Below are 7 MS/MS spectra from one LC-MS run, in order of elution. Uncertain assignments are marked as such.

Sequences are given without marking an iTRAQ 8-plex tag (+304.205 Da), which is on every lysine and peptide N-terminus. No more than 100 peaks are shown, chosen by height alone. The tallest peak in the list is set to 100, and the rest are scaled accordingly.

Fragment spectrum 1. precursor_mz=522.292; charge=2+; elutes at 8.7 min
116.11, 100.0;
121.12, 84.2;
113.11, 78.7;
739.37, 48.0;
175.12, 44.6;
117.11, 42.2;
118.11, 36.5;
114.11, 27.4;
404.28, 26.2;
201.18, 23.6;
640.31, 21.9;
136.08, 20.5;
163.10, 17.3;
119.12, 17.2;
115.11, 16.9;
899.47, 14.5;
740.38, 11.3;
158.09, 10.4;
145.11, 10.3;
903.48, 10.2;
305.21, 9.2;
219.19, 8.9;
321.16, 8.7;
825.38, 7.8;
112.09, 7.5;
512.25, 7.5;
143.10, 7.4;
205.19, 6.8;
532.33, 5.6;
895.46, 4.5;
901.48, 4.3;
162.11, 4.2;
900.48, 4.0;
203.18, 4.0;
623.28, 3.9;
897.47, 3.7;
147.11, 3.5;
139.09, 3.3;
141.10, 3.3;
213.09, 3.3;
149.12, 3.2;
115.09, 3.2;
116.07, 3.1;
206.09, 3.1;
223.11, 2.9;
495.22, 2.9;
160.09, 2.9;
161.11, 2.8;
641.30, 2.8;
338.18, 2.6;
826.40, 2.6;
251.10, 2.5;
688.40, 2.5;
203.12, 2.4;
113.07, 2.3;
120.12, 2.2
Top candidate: VSSAGYR
Estimated probability: 35%
Precursor neutral mass: 1042.569 Da
Assignments:
112.09 Imm-R-NH3
113.11 reporter ion
114.11 reporter ion
115.11 reporter ion
116.11 reporter ion
117.11 reporter ion
118.11 reporter ion
119.12 reporter ion
120.12 reporter ion
121.12 reporter ion
136.08 Imm-Y
158.09 y1-NH3
175.12 y1
305.21 intact tag
321.16 y2-NH3
338.18 y2
404.28 b1
623.28 y6-NH3
640.31 y6
688.40 b5-H2O

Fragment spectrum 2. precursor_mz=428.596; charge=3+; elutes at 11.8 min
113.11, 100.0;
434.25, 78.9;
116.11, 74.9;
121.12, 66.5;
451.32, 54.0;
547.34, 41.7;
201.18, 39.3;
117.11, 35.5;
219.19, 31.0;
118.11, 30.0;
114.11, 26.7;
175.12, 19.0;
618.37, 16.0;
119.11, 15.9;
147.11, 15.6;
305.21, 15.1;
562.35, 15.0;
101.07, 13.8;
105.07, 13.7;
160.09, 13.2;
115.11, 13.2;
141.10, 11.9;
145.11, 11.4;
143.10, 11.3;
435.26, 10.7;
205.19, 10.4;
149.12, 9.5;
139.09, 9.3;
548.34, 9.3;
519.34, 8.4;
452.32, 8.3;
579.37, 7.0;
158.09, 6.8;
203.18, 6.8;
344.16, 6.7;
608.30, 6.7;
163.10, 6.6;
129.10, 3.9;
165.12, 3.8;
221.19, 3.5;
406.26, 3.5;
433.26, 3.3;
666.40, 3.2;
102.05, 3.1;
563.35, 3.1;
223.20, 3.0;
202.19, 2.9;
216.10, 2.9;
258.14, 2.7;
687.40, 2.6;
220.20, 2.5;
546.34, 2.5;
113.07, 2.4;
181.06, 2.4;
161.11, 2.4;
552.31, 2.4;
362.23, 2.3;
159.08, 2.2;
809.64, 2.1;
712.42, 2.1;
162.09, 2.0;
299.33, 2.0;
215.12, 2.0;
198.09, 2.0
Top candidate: unidentified
Precursor neutral mass: 1282.766 Da

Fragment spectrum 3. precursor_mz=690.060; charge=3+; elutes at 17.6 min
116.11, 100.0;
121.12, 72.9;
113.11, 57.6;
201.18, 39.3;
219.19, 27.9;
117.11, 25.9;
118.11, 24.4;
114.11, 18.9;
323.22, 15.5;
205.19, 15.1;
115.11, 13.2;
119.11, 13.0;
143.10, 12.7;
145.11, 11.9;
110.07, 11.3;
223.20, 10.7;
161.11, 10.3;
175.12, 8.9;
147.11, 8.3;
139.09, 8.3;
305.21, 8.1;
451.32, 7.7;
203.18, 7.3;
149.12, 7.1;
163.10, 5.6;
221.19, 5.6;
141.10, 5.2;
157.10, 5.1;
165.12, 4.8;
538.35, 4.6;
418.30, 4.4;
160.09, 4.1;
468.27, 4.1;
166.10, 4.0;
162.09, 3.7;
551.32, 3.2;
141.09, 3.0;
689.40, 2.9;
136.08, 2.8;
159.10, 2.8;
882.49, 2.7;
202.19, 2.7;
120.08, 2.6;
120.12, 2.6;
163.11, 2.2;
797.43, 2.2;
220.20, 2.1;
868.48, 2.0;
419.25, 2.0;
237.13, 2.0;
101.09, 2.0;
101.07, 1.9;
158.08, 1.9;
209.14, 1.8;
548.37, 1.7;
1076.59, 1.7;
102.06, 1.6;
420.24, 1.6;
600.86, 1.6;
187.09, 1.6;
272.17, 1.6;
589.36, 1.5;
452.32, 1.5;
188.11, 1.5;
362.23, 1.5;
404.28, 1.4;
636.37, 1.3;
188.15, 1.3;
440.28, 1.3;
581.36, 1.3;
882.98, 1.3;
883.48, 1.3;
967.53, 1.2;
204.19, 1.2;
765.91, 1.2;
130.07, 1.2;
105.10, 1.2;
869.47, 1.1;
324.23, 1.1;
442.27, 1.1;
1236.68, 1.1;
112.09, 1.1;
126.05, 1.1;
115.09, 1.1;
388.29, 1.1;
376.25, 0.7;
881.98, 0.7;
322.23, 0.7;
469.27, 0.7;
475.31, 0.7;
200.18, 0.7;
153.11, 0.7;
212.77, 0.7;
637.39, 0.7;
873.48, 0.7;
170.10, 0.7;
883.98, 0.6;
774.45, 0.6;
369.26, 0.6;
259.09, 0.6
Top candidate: none found
Precursor neutral mass: 2067.158 Da

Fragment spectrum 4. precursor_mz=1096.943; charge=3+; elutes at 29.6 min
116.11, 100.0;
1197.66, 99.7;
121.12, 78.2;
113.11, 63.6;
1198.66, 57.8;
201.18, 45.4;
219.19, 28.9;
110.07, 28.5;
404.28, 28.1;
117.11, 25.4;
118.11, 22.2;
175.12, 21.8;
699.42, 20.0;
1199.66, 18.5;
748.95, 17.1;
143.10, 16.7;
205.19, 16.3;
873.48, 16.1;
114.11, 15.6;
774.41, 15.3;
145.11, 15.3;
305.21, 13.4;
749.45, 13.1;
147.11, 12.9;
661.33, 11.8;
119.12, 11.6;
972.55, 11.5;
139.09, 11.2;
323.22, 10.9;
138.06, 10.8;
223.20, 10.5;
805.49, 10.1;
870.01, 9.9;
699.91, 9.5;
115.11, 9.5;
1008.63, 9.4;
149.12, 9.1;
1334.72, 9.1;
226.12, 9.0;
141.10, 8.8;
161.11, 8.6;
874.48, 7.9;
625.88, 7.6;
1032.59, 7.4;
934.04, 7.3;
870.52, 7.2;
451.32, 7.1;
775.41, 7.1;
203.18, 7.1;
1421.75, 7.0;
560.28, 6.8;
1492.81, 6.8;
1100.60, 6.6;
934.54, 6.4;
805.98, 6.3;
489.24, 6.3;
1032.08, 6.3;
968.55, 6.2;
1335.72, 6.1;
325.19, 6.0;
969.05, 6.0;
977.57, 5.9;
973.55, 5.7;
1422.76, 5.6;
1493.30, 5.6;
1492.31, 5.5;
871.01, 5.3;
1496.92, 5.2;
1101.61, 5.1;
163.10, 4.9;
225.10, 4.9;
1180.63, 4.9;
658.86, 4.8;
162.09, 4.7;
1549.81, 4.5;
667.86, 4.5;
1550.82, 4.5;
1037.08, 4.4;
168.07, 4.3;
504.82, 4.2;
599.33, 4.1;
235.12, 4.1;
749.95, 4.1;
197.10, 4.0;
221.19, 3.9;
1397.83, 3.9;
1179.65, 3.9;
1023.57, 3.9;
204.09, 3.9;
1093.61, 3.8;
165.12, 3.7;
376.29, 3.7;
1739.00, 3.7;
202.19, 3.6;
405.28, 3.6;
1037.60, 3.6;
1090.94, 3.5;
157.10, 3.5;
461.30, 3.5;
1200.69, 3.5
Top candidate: no reliable match
Precursor neutral mass: 3287.807 Da

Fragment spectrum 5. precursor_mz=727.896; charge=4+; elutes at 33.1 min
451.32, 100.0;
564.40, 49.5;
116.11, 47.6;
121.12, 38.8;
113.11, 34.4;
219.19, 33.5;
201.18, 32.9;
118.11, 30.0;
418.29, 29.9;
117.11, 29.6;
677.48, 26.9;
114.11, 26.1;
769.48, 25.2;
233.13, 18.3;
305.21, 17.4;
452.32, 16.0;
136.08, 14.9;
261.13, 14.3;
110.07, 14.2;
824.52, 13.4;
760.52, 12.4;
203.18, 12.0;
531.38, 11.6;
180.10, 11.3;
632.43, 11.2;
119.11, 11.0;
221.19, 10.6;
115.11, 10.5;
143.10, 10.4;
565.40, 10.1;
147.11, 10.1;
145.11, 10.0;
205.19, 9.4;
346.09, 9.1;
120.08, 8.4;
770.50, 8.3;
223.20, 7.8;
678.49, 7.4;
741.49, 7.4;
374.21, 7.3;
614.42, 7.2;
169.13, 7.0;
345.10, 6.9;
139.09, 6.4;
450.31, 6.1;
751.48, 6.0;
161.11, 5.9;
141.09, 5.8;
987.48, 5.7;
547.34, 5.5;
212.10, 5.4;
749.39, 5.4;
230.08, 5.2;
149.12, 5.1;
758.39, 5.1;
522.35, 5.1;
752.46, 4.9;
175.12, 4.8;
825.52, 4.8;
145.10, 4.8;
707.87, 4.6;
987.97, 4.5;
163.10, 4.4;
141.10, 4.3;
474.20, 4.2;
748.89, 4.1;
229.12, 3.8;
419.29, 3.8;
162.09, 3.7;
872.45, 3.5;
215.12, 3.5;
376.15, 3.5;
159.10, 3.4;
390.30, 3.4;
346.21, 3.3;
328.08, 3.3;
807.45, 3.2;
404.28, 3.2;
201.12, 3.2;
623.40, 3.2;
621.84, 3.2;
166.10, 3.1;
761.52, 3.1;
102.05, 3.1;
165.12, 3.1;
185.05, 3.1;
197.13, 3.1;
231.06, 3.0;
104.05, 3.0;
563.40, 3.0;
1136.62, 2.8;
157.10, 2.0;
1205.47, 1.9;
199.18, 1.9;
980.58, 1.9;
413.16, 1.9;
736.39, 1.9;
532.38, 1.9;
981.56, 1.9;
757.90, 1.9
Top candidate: unknown
Precursor neutral mass: 2907.555 Da

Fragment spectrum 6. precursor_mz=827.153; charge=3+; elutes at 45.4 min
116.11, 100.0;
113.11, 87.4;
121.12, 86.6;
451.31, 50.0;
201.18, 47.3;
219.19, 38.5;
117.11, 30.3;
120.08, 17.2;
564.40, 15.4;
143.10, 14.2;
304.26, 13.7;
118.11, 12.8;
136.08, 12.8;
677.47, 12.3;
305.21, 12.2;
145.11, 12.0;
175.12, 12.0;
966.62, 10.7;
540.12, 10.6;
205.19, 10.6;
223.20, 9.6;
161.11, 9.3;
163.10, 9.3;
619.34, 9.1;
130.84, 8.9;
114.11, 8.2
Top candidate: ERPPNPIEYLAAFLLK
Estimated probability: 90%
Share of listed intensity explained: 68%
Bond coverage: 5 of 15
Taxon: Acanthochromis polyacanthus
Precursor neutral mass: 2478.437 Da
Assignments:
113.11 reporter ion
114.11 reporter ion
116.11 reporter ion
117.11 reporter ion
118.11 reporter ion
121.12 reporter ion
136.08 Imm-Y
305.21 intact tag
451.31 y1
564.40 y2
619.34 b8++
677.47 y3
966.62 y6

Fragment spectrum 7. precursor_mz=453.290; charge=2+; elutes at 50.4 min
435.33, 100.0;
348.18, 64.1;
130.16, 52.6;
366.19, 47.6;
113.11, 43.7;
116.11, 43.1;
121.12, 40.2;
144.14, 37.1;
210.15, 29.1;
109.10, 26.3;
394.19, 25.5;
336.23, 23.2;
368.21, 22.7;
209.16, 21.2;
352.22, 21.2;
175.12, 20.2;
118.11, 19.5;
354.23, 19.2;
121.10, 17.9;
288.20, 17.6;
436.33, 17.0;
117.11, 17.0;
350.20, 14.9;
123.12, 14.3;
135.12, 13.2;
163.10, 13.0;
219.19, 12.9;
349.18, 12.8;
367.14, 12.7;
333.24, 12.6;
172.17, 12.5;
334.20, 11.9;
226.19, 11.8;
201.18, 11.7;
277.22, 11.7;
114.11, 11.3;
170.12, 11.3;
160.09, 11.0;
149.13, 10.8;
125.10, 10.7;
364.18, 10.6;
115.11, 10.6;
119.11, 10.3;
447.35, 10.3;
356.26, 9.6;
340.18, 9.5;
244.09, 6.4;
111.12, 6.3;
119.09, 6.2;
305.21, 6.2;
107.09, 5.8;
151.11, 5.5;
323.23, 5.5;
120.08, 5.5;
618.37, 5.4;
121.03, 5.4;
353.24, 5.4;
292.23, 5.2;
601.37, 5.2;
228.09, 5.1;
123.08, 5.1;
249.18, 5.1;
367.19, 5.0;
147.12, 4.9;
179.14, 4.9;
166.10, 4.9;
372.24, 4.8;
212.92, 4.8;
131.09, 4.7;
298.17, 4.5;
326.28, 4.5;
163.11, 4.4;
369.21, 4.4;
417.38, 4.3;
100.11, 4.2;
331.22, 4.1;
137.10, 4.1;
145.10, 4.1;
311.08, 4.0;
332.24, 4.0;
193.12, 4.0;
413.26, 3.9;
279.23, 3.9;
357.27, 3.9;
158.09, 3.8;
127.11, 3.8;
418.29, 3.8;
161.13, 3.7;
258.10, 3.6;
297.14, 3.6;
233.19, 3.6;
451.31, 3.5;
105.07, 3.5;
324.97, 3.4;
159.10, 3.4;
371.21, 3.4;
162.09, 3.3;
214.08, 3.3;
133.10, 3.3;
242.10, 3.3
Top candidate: no confident match
Precursor neutral mass: 904.565 Da

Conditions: organism=Acanthochromis polyacanthus. Experimental condition: material: whole brain; time: juvenile, 5 weeks old; extract: protein, tryptic peptides, SCX fractionated; mixed channels: control and elevated CO2 (short-term, long-term, inter-generational) for sensitive and tolerant parental phenotypes. The protease here was trypsin. These spectra were measured on Q Exactive HF.